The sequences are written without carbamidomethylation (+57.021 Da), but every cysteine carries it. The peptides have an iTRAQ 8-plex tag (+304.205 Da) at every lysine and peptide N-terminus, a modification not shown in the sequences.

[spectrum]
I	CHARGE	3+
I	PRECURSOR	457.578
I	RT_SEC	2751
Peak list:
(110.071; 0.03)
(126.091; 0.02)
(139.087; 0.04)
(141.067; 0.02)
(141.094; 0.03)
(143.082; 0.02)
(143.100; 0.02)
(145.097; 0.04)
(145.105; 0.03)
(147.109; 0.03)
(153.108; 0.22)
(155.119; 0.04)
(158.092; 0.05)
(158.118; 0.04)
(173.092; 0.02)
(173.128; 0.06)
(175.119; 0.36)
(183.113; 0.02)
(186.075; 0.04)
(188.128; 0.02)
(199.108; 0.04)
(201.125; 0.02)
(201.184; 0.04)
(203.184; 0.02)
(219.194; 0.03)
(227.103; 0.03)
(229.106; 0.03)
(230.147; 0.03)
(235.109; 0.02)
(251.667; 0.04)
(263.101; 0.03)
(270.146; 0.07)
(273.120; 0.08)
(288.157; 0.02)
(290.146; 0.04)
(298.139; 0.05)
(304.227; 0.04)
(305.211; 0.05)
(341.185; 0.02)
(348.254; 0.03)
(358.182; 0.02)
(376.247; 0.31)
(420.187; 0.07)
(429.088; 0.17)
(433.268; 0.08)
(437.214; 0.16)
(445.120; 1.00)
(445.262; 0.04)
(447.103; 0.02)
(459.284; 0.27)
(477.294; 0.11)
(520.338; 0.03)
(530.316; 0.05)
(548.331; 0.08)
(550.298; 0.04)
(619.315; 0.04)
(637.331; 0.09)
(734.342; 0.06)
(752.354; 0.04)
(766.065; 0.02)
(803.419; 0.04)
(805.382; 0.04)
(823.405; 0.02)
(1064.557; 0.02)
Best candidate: ATAADSLFDR
ID confidence: near certain, 99%
Other possibilities: none
PTMs: only the fixed ones
Molecular formula: C52[13C]7H95N16[15N]O20
Intensity explained: 49%
Bond coverage: 9 of 9
Measured neutral mass: 1369.712 Da
Order not fixed by the main ion series: none
Matched peaks: 143.082 -> internal AA | 145.097 -> internal TA-CO | 158.092 -> y1-NH3 | 173.092 -> internal TA | 173.128 -> internal SL-CO | 175.119 -> y1 | 183.113 -> internal SL-H2O | 201.125 -> internal SL | 235.109 -> internal FD-CO | 263.101 -> internal FD | 273.120 -> y2-NH3 | 290.146 -> y2 | 305.211 -> cleaved tag | 348.254 -> a1 | 376.247 -> b1 | 420.187 -> y3-NH3 | 437.214 -> y3 | 459.284 -> b2-H2O | 477.294 -> b2 | 520.338 -> a3 | 530.316 -> b3-H2O | 548.331 -> b3 | 550.298 -> y4 | 619.315 -> y5-H2O | 637.331 -> y5 | 734.342 -> y6-H2O | 752.354 -> y6 | 803.419 -> b6-H2O | 805.382 -> y7-H2O | 823.405 -> y7

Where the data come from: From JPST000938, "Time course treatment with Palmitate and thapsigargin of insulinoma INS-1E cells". The origin of the sample is Rattus rattus. Proteolysis was carried out with trypsin. Precursors were fragmented using HCD; instrument: LTQ Orbitrap Velos.